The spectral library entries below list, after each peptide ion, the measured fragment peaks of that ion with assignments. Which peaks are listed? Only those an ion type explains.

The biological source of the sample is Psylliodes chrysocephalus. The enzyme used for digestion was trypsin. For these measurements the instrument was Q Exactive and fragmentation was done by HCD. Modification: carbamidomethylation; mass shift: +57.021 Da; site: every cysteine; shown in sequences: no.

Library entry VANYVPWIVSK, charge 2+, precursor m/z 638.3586
129.102(13) <y(1)-H2O+>
136.076(26) <imm(Y)>
143.118(48) <a(2)+>
147.113(9) <y(1)+>
171.113(37) <b(2)+>
186.088(8) <int AN>
234.145(10) <y(2)+>
250.119(20) <int NY-CO>
278.114(19) <int NY>
284.139(20) <int PW>
285.156(34) <b(3)+>
333.213(13) <y(3)+>
349.151(15) <int ANY>
365.220(5) <y(6)++>
377.184(14) <int NYV>
397.223(29) <int PWI>
420.225(20) <a(4)+>
431.192(7) <b(4)-NH3+>
446.297(10) <y(4)+>
448.218(21) <b(4)+>
496.293(15) <int VPWI>
729.430(100) <y(6)+>
828.500(23) <y(7)+>
991.563(10) <y(8)+>
1105.606(12) <y(9)+>
1176.645(5) <y(10)+>
Reliability: 99%

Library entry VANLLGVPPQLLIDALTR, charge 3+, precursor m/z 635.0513
143.118(4) <a(2)+>
171.113(7) <b(2)+>
175.119(5) <y(1)+>
199.181(9) <int LL-CO>
200.139(6) <int NL-CO>
226.118(4) <int PQ>
227.175(5) <int LL>
228.134(5) <int NL>
285.155(19) <b(3)+>
299.171(6) <int ANL>
323.171(27) <int PPQ>
370.245(6) <a(4)+>
398.239(11) <b(4)+>
436.253(12) <int PPQL>
460.288(22) <y(4)+>
511.319(6) <b(5)+>
549.342(7) <int PPQLL>
551.318(9) <b(6)-NH3+>
568.342(7) <b(6)+>
570.344(10) <y(10)++>
575.315(30) <y(5)+>
618.869(100) <y(11)++>
650.387(20) <b(7)-NH3+>
667.415(9) <b(7)+>
688.399(38) <y(6)+>
801.485(24) <y(7)+>
914.565(17) <y(8)+>
1139.671(11) <y(10)+>
1236.711(4) <y(11)+>
Reliability: 99%

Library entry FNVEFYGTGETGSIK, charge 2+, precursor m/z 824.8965
120.081(40) <imm(F)>
129.102(9) <y(1)-H2O+>
130.086(4) <y(1)-NH3+>
136.076(11) <imm(Y)>
147.112(5) <y(1)+>
186.123(7) <int NV-CO>
201.123(6) <int SI>
214.118(7) <int NV>
229.118(12) <int VE>
234.123(7) <a(2)+>
245.093(11) <b(2)-NH3+>
262.118(100) <b(2)+>
343.162(7) <int NVE>
361.187(22) <b(3)+>
376.185(5) <int VEF>
404.247(5) <y(4)+>
462.234(5) <a(4)+>
473.201(6) <b(4)-NH3+>
490.230(13) <b(4)+>
505.300(11) <y(5)+>
691.364(12) <y(7)+>
792.406(10) <y(8)+>
831.421(4) <y(9)-H2O+>
849.432(48) <y(9)+>
1012.495(40) <y(10)+>
1159.561(36) <y(11)+>
1270.597(8) <y(12)-H2O+>
1288.607(27) <y(12)+>
1387.664(10) <y(13)+>
Reliability: 99%

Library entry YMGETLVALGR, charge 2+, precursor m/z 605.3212
84.045(11) <imm(E-H2O)>
86.097(100) <imm(L/I)>
136.076(78) <imm(Y)>
175.119(15) <y(1)+>
187.144(18) <int TL-CO>
215.139(12) <int TL>
267.116(83) <a(2)+>
295.110(17) <b(2)+>
416.261(16) <y(4)+>
515.331(21) <y(5)+>
628.417(13) <y(6)+>
729.464(26) <y(7)+>
915.527(74) <y(9)+>
1046.568(12) <y(10)+>
Reliability: 99%